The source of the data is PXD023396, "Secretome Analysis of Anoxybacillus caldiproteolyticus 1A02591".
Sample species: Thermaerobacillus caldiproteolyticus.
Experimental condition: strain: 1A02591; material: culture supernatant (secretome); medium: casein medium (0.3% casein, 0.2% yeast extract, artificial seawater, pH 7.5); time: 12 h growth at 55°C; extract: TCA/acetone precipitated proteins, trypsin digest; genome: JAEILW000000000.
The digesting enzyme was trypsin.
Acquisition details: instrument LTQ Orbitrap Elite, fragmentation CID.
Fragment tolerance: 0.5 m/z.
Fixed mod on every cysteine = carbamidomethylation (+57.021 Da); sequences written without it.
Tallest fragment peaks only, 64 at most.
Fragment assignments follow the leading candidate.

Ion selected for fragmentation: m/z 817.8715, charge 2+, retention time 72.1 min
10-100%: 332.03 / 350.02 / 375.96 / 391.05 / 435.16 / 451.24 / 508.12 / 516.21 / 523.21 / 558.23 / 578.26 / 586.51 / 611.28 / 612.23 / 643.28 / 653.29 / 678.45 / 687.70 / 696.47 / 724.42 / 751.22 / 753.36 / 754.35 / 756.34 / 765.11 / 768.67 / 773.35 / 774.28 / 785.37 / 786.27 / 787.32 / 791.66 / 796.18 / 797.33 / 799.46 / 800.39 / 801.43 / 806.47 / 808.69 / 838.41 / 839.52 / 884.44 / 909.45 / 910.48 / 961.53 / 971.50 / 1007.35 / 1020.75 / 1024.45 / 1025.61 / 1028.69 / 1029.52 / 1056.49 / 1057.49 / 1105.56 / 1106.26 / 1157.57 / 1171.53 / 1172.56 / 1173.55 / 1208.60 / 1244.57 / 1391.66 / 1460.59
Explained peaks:
391.05: b3
451.24: y3
611.28: y4
612.23: y4 iso1
696.47: y11++
724.42: y5
797.33: b7
808.69: precursor-H2O++
838.41: y6
839.52: y6 iso1
909.45: y7
910.48: y7 iso1
1007.35: b9-NH3
1024.45: b9
1025.61: b9 iso1
1056.49: y8
1057.49: y8 iso1
1157.57: y9
1244.57: y10
1391.66: y11
1460.59: b12
Proposed sequence: NEFSTM(ox)ANICYIR (very high, 99%)
Modifications: oxidation on M6; Molecular formula: C69H107N19O23S2; Matched intensity: 35%; Cleavages seen: 10 of 12; Protein match: M3 family oligoendopeptidase (HNR31_001020, A0A7V9Z563); Taxon: Thermaerobacillus caldiproteolyticus; Measured neutral mass: 1633.728 Da; Order not fixed by the main ion series: N1-E2, Y11-I12